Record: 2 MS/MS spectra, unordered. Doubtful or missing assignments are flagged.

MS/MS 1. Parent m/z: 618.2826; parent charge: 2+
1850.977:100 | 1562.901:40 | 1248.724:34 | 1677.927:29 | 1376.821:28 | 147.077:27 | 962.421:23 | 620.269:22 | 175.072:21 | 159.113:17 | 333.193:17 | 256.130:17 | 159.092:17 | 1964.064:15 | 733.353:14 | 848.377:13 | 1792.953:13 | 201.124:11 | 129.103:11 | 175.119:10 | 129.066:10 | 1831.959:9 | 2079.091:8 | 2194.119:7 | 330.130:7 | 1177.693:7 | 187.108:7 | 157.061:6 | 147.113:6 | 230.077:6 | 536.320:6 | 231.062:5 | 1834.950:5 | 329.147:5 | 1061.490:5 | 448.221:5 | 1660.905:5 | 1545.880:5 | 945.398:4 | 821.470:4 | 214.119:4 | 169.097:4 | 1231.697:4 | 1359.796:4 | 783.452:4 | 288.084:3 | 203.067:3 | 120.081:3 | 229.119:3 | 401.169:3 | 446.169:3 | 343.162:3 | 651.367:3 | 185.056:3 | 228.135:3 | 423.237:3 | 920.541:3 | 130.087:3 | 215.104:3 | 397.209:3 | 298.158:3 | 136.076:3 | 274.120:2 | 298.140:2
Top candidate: SSVNDIGDDWK (firm)
Precursor mass error: +3.3 ppm | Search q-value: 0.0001 | Order not fixed by the main ion series: G7-D8
Assignments: 129.103 y1-H2O | 130.087 y1-NH3 | 147.077 a2 | 147.113 y1 | 157.061 b2-H2O | 159.092 Imm-W | 175.072 b2 | 256.130 b3-H2O | 288.084 GDD internal | 329.147 VND internal | 333.193 y2 | 343.162 NDI internal | 401.169 DIGD internal | 448.221 y3 | 620.269 y5 | 733.353 y6 | 848.377 y7 | 945.398 y8-NH3 | 962.421 y8 | 1061.490 y9

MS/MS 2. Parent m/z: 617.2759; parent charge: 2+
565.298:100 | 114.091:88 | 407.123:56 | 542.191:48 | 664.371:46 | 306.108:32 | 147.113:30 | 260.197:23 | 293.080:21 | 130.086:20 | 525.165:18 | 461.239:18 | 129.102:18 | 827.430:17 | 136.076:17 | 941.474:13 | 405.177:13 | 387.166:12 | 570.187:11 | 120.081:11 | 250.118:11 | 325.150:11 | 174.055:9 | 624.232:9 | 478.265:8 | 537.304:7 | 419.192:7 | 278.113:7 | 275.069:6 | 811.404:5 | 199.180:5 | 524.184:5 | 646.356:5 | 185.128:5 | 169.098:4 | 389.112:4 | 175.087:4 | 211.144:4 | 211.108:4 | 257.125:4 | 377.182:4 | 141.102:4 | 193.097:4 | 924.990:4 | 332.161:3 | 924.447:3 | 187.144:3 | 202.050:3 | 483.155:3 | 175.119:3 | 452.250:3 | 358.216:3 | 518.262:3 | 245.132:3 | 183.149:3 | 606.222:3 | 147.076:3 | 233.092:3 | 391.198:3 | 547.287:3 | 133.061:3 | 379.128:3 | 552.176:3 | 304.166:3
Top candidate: IFPHVCDDCGK (tentative)
Assignments: 120.081 Imm-F | 129.102 y1-H2O | 130.086 y1-NH3 | 147.113 y1 | 358.216 b3

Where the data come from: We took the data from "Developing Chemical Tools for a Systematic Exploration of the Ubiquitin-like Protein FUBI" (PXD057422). Origin (species): Homo sapiens. Experimental condition: strain: HEK293T; material: cell lysate pulldown; extract: neutravidin affinity pulldown. Proteins were cut into peptides with trypsin. Acquired on Orbitrap Exploris 480. Fragment peaks have been charge-reduced to 1+ wherever their charge could be determined.